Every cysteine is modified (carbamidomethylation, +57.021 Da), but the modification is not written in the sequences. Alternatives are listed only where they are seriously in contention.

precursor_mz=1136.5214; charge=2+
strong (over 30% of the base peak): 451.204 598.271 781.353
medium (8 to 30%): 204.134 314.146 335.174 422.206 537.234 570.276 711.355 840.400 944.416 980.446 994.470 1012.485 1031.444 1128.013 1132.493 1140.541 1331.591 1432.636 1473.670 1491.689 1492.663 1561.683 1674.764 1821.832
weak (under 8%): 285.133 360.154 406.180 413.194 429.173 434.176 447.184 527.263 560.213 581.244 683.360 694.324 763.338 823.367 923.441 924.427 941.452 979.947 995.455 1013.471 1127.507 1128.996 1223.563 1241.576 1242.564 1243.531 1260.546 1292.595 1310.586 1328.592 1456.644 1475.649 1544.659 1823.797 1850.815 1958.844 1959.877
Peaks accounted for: 204.134 y2 | 335.174 y3 | 422.206 y4 | 537.234 y5 | 781.353 y7 | 944.416 y8 | 1031.444 y9 | 1132.493 y10 | 1260.546 y11 | 1331.591 y12 | 1432.636 y13 | 1561.683 y14 | 1674.764 y15 | 1821.832 y16 | 979.947 y17++ | 314.146 b3 | 451.204 b4 | 598.271 b5 | 711.355 b6 | 840.400 b7 | 941.452 b8 | 1012.485 b9 | 1140.541 b10 | 1241.576 b11 | 1491.689 b13 | 1850.815 b16 | 763.338 y7-H2O | 1243.531 y11-NH3 | 1544.659 y14-NH3 | 434.176 b4-NH3 | 581.244 b5-NH3 | 694.324 b6-NH3 | 823.367 b7-NH3 | 923.441 b8-H2O | 924.427 b8-NH3 | 994.470 b9-H2O | 995.455 b9-NH3 | 1473.670 b13-H2O | 570.276 a5 | 683.360 a6 | 1127.507 parent-H2O++ | 1128.013 parent-NH3++ | 285.133 internal HF | 360.154 internal PFD | 413.194 internal QHF | 447.184 internal PFDS | 527.263 internal HFIE | 980.446 y17++ isotope
First choice: NAQHFIETAQTSYPFDSMGK
Est. probability: 0.99
Modifications: none
Elemental formula: C100H146N26O33S
Explained intensity: 89%
Protein match: Manganese (Mn) catalase (BATR1942_04810, A0ABM5LVJ7)
Precursor neutral mass: 2271.028 Da

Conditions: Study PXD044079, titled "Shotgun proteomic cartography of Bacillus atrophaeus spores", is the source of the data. The material is from Bacillus atrophaeus ATCC 9372. Experimental condition: strain: ATCC 9372; material: spores; extract: SDS-PAGE single band, trypsin digest. The proteins were cleaved with trypsin. Data were collected on Q Exactive HF.